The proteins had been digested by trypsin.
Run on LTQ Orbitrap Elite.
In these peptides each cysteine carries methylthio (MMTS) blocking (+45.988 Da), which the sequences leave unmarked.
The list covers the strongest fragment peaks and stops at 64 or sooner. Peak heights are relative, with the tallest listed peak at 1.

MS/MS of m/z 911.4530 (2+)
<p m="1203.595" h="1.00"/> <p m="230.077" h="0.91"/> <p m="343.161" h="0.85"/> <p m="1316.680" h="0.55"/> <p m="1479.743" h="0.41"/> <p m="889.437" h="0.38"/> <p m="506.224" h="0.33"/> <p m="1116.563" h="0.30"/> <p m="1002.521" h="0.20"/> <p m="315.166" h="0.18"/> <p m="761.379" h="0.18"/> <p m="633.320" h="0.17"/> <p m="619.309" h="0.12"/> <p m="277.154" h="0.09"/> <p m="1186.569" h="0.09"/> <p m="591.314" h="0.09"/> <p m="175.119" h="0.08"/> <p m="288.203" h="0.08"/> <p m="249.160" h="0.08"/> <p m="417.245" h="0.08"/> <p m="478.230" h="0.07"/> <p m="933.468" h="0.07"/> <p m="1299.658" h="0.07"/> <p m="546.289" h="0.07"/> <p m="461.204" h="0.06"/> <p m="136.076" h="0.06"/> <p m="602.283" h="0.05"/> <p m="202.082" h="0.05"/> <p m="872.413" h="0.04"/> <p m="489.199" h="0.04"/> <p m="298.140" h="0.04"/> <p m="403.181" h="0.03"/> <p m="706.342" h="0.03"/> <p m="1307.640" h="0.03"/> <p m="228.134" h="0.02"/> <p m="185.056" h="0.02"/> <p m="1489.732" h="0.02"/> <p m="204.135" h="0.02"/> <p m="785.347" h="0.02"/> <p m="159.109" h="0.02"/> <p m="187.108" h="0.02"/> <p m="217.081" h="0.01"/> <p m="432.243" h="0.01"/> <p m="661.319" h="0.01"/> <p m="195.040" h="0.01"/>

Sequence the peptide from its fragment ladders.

The precursor ion at m/z 911.4530 carries charge 2+, so its neutral mass is 1820.891 Da.

y ions in order from the C-terminus, measured from water plus a proton (19.018):
y1 175.119: +156.101 = R
y2 288.203: +113.084 = L/I
y3 417.245: +129.042 = E
y4 546.289: +129.044 = E
y5 633.320: +87.031 = S
y6 761.379: +128.059 = Q
y7 889.437: +128.058 = Q
y8 1002.521: +113.084 = L/I
y9 1116.563: +114.042 = N
y10 1203.595: +87.032 = S
y11 1316.680: +113.085 = L/I
y12 1479.743: +163.063 = Y
MH+ minus the last y ion: 342.16 = an unread stretch

b series read N-terminus first; origin at a proton (1.007):
b2 230.077: +229.070 = a gap that could be D + N
b3 343.161: +113.084 = L/I
b4 506.224: +163.063 = Y
b5 619.309: +113.085 = L/I
b6 706.342: +87.033 = S
b8 933.468: +227.126 = a gap that could be A + R, or L/I + N, or Q + V

These singly charged ions give only part of the sequence: [229.070]LYLSNLQQSEELR. Any L could be I.

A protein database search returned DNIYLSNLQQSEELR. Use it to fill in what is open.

229.070: DN, 229.070 by calculation
Calculated mass 1820.890 Da; observed 1820.891 Da.

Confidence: 99%
Matched peaks:
1203.60,y10
230.08,b2
343.16,b3
1316.68,y11
1479.74,y12
889.44,y7
506.22,b4
1116.56,y9
1002.52,y8
315.17,a3
761.38,y6
633.32,y5
619.31,b5
277.15,int(IY)
1186.57,y10-17
591.31,a5
175.12,y1
288.20,y2
249.16,int(IY-28)
417.25,y3
478.23,a4
933.47,b8
1299.66,y11-17
546.29,y4
136.08,Y immonium
602.28,b5-17
202.08,a2
872.41,y7-17
489.20,b4-17
706.34,b6
228.13,int(NI)
217.08,int(SE)